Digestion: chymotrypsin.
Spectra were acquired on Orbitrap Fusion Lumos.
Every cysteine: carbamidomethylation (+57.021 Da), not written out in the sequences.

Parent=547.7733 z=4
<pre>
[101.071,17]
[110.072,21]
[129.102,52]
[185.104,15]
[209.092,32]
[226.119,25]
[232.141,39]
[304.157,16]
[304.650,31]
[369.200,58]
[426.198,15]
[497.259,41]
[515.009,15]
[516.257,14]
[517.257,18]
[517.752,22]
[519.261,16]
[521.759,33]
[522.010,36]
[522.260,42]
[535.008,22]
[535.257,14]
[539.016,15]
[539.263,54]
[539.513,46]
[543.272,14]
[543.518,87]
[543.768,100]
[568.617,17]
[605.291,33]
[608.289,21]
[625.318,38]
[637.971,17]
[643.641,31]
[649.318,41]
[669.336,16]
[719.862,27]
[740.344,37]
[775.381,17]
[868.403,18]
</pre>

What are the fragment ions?
232.141: y2, 369.200: y3, 185.104: y3^2, 497.259: y4, 625.318: y5, 740.344: y6, 868.403: y7, 605.291: y10^2, 669.336: y11^2, 719.862: y12^2, 568.617: y14^3, 649.318: y16^3, 519.261: y17^4, 608.289: y5-NH3, 304.650: y5-NH3^2, 539.263: y9-H2O^2, 775.381: y13-NH3^2, 226.119: b2-NH3, 543.272: parent-H2O^4, 543.518: parent-NH3^4, 101.071: Imm-Q, 110.072: Imm-H, 543.768: parent-NH3^4 isotope

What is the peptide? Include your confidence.
NKNQHQTKNLNQDQQHGR [firm]